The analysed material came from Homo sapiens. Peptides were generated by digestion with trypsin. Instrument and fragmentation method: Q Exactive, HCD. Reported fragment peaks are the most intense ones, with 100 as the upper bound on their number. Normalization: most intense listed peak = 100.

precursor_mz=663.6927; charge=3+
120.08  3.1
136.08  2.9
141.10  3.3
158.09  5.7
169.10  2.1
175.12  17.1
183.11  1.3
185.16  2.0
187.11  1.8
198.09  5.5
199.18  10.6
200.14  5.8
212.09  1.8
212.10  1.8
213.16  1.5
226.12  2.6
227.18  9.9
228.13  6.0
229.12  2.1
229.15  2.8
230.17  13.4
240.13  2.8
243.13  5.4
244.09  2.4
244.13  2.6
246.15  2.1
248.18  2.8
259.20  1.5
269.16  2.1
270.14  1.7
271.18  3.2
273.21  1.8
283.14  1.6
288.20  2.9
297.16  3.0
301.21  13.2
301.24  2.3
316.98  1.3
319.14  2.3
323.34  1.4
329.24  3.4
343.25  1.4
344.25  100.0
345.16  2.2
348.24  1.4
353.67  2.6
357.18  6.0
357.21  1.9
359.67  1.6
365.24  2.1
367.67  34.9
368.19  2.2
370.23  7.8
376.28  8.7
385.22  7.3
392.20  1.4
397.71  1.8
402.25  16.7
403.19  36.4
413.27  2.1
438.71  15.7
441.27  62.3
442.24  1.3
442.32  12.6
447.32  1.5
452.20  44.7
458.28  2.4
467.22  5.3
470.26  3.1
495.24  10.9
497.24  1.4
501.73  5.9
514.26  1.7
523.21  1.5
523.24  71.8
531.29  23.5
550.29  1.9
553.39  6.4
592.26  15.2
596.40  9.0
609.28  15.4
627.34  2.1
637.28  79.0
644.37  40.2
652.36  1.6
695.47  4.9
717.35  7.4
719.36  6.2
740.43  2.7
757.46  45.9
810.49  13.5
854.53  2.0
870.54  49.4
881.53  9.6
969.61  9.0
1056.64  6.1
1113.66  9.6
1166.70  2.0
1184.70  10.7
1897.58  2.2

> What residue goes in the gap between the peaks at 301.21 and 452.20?
Subtraction gives 150.99, which matches the residue mass of cysteine (C) with trioxidation (150.99).

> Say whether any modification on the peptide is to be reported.
Yes, the peptide bears a TMT 6/10/11-plex tag on the N-terminus and trioxidation on C2.

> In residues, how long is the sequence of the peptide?
17 residues long.

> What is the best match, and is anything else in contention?
  [+229.1629]-AC[+47.9847]ANPAAGSVILLENLR	90%

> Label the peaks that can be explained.
| m/z | ion |
|---|---|
| 141.10 | int PA-CO |
| 158.09 | y1-NH3 |
| 169.10 | int PA |
| 175.12 | y1 |
| 185.16 | int VI-CO |
| 187.11 | int SV |
| 199.18 | int IL-CO |
| 200.14 | int NL-CO |
| 212.10 | int NP |
| 213.16 | int VI |
| 226.12 | int GSV-H2O |
| 227.18 | int IL |
| 228.13 | int NL |
| 230.17 | intact tag |
| 240.13 | int PAA |
| 243.13 | int LE |
| 244.09 | int EN |
| 244.13 | int GSV |
| 271.18 | y2-NH3 |
| 273.21 | a1 |
| 283.14 | int ANP |
| 288.20 | y2 |
| 297.16 | int PAAG |
| 301.21 | b1 |
| 357.18 | int LEN |
| 357.21 | int GSVI |
| 370.23 | y6-H2O++ |
| 385.22 | y3-NH3 |
| 402.25 | y3 |
| 452.20 | b2 |
| 470.26 | int LLEN |
| 495.24 | a3 |
| 514.26 | y4-NH3 |
| 523.24 | b3 |
| 531.29 | y4 |
| 609.28 | a4 |
| 627.34 | y5-NH3 |
| 637.28 | b4 |
| 644.37 | y5 |
| 740.43 | y6-NH3 |
| 757.46 | y6 |
| 870.54 | y7 |
| 969.61 | y8 |
| 1056.64 | y9 |
| 1113.66 | y10 |
| 1166.70 | y11-H2O |
| 1184.70 | y11 |